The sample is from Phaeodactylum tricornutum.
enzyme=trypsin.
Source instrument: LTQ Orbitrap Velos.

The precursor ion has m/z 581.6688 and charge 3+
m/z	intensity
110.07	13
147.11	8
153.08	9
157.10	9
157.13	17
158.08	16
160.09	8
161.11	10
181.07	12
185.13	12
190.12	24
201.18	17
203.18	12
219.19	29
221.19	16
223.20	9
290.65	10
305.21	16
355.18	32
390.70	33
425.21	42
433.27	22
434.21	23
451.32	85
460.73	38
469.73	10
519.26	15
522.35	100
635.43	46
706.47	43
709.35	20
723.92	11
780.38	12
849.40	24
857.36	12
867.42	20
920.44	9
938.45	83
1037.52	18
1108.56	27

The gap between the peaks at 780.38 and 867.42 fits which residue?
The gap is 87.04, which matches serine (S), residue mass 87.03.

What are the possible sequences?
  (itraq8)-QM(ox)EASAVALAK(itraq8) | 99%

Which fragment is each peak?
y2 at 522.35 | y1 at 451.32 | b6 at 938.45 | y3 at 635.43 | y4 at 706.47 | b8 at 1108.56 | b5-H2O at 849.40 | b1 at 433.27 | b5 at 867.42 | b3 at 709.35 | b7 at 1037.52 | internal AL-CO at 157.13 | tag ion at 305.21 | b4 at 780.38 | internal AL at 185.13 | b6-H2O at 920.44

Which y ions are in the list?
y1, y2, y3 and y4.

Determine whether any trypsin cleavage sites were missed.
Missed cleavages: none.

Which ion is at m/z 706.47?
The annotation at m/z 706.47 is y4, which stands for the last 4 residues (ALAK), charge 1+.

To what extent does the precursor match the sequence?
The error is -0.7 ppm, given a calculated m/z of 581.6692.